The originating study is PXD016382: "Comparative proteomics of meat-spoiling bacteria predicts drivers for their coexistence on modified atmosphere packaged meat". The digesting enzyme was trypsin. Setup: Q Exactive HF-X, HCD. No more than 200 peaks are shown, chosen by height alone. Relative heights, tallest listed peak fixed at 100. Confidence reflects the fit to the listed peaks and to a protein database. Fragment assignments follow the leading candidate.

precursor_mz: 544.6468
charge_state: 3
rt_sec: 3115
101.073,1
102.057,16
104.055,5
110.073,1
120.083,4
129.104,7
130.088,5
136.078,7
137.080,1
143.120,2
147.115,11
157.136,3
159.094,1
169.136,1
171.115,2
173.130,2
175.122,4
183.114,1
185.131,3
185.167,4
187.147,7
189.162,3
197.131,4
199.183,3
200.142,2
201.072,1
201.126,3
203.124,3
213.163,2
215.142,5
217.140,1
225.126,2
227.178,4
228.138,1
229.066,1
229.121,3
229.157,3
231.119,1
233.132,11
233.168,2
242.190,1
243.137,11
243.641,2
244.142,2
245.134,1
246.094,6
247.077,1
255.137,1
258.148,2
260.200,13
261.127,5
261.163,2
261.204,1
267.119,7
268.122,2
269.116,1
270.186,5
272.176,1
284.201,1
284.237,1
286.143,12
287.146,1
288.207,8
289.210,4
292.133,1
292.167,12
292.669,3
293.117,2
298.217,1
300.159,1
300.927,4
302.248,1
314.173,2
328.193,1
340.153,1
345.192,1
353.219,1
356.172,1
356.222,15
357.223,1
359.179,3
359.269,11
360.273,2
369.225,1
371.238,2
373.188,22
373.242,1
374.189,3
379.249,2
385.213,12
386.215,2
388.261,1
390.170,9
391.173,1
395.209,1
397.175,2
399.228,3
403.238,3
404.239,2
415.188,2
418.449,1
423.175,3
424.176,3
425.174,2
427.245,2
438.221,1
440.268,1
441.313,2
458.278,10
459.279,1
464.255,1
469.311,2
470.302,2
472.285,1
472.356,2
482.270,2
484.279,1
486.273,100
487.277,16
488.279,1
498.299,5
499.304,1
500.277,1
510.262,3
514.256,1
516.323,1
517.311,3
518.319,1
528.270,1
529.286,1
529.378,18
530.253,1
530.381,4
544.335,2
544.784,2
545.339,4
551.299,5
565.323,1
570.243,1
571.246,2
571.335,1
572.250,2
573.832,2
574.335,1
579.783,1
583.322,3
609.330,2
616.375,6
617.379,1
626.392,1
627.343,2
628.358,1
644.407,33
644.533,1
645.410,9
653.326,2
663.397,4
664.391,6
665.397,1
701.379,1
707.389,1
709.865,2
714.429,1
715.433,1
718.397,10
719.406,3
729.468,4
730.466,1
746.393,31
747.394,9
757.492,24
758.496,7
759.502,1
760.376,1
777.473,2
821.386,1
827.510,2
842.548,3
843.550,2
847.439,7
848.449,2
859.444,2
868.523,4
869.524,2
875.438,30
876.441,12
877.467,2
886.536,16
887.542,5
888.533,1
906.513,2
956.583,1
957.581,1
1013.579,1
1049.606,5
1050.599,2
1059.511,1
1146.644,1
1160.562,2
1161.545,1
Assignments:
ion	m/z
y1 +K	147.115
y2 +I	260.200
y3 +V	359.269
y4 +I	472.356
y5 +G	529.378
y6 +D	644.407
y7 +I	757.492
y7(2+)	379.249
y8 +E	886.536
y9 +Y	1049.606
y10(2+) +P	573.832
b3 +RSE	373.188
b4 +L	486.273
b5 +P	583.322
b5(2+)	292.167
b6 +Y	746.393
b7 +E	875.438
b7(2+)	438.221
y1-18	129.104
y1-17	130.088
y2-18	242.190
y6-18	626.392
y8-18	868.523
a3	345.192
a4	458.278
a6	718.397
a7	847.439
GI-28 internal	143.120
GI internal	171.115
IV-28 internal	185.167
ID-28 internal	201.126
IV internal	213.163
EL-28 internal	215.142
EL-18 internal	225.126
ID internal	229.121
PY-28 internal	233.132
EL internal	243.137
PY internal	261.127
GIV internal	270.186
IDG internal	286.143
YE internal	293.117
DGIV internal	385.213
PYE internal	390.170
IDGI internal	399.228
EIDG internal	415.188
immonium E	102.057
immonium Y	136.078
immonium Y isotope	137.080
EL internal isotope	244.142
y2 isotope	261.204
IDG internal isotope	287.146
b5(2+) isotope	292.669
y3 isotope	360.273
b3 isotope	374.189
DGIV internal isotope	386.215
PYE internal isotope	391.173
a4 isotope	459.279
b4 isotope	487.277
b4 2nd isotope	488.279
y5 isotope	530.381
y10(2+) isotope	574.335
y6 isotope	645.410
a6 isotope	719.406
b6 isotope	747.394
y7 isotope	758.496
y7 2nd isotope	759.502
a7 isotope	848.449
y8-18 isotope	869.524
b7 isotope	876.441
y8 isotope	887.542
Sequence: RSELPYEIDGIVIK
Posterior probability: 0.99
PTMs: none | Molecular formula: C74H122N18O23 | Mass error: +15.6 ppm | Protein match: DNA ligase (ligA, A0A7Z8D0D8) | Residues: 277-290 | Species: Carnobacterium divergens | Observed mass: 1630.919 Da